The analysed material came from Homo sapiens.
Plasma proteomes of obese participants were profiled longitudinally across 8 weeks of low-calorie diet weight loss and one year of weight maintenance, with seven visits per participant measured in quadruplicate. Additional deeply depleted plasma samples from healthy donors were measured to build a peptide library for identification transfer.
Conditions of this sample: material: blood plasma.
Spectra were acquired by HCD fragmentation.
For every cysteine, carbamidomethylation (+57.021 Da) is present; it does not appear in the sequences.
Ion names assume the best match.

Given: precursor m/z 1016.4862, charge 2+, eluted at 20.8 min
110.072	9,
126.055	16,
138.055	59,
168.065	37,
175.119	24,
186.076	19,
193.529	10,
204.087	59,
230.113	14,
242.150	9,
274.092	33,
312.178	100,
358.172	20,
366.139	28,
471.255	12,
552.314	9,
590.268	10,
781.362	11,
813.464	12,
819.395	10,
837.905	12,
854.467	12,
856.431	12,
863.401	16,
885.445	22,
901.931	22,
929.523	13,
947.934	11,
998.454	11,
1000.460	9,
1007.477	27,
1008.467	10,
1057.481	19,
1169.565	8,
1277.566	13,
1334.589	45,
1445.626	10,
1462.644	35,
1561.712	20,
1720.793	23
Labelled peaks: 110.072 immonium H, 175.119 y1, 230.113 b2, 242.150 GAL internal, 312.178 y2, 358.172 b4, 471.255 b5, 552.314 b6-H2O, 590.268 y4, 781.362 y14(2+), 837.905 y15(2+), 863.401 y7, 901.931 y17(2+), 1000.460 y8, 1007.477 parent-H2O(2+), 1057.481 y9, 1169.565 b12, 1277.566 y11, 1334.589 y12, 1445.626 y13-NH3, 1462.644 y13, 1561.712 y14, 1720.793 b17
Interpretation: TQGALVQGGYGHSSVYDHR
Confidence: high, 99%
Mods: none
Elemental formula: C87H130N28O29
Theoretical neutral mass: 2030.9559 Da
Mass error: +1.0 ppm
Share of listed intensity explained: 56%
Bond coverage: 12 of 18
Source protein: Attractin (ATRN, O75882)
Neutral mass: 2030.958 Da